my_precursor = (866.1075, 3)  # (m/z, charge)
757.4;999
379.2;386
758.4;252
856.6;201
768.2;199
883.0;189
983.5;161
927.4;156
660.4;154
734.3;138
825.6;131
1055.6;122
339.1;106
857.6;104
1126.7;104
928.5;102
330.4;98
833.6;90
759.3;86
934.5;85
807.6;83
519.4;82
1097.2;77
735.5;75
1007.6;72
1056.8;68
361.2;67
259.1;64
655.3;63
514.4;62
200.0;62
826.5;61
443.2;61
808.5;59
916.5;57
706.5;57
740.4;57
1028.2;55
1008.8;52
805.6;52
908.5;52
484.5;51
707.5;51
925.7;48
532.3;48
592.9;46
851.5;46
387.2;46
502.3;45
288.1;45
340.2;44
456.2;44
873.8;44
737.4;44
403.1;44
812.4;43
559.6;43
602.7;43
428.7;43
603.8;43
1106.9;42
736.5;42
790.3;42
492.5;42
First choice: ALEEAGYVTPTPIQAQAVPPAMEGR [99%]
Modifications: none; Precursor mass error: +0.1 ppm; Protein match: DEAD-box ATP-dependent RNA helicase RhpA (Mchl_2794, B7KPP7); Neutral mass: 2595.301 Da
Assigned peaks: y7++ at 379.2, b5 at 514.4, y6 at 660.4, b7 at 734.3, b7 isotope at 735.5, y7-NH3 at 740.4, y7 at 757.4, y7 isotope at 758.4, b8 at 833.6, y8 at 856.6, y8 isotope at 857.6, b9-H2O at 916.5, y9 at 927.4, y9 isotope at 928.5, b9 at 934.5, y10 at 1055.6, y10 isotope at 1056.8, y11 at 1126.7

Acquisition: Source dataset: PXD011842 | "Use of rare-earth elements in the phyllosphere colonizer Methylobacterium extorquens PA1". Organism of origin: Methylorubrum extorquens PA1. Sample details: strain: PA1; material: bacterial cells. The protease used was trypsin. Instrument: Orbitrap Fusion, HCD. Expect fragment mass errors of up to 0.5 m/z.